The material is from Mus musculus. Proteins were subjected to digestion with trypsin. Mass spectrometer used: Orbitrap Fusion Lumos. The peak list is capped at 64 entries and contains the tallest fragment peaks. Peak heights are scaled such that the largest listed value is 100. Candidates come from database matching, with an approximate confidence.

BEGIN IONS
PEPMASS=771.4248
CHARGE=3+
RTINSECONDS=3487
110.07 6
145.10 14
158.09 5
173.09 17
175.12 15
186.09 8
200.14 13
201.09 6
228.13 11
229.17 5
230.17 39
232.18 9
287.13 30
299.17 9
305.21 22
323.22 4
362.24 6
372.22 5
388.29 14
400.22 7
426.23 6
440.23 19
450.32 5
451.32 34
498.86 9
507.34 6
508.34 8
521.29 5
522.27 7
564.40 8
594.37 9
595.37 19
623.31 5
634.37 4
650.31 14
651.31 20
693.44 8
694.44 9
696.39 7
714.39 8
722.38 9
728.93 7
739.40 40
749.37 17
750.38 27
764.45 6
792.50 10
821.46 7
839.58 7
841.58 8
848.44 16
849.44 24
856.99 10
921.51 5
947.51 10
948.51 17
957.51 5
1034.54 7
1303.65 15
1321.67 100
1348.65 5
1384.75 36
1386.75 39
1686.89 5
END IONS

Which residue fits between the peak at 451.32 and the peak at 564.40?
Gap 113.08: leucine or isoleucine (L/I), residue mass 113.08.

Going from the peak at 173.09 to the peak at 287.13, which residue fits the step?
The observed gap, 114.04, agrees with the residue mass of asparagine (N), 114.04.

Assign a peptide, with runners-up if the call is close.
- TANLAEANASEEDK(+304.21)IK(+304.21) - 99%

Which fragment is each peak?
* 145.10 = a(2)
* 173.09 = b(2)
* 287.13 = b(3)
* 305.21 = tag ion
* 372.22 = a(4)
* 400.22 = b(4)
* 451.32 = y(1)
* 498.86 = y(3)(2+)
* 564.40 = y(2)
* 728.93 = y(7)(2+)
* 764.45 = y(8)(2+)
* 821.46 = y(9)(2+)
* 856.99 = y(10)(2+)
* 921.51 = y(11)(2+)
* 948.51 = y(12)-NH3(2+)

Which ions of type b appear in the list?
b2, b3 and b4.

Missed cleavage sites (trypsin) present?
Yes; the enzyme missed 1, after K14.

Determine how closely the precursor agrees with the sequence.
Error in ppm: +0.4 (calculated m/z 771.4245).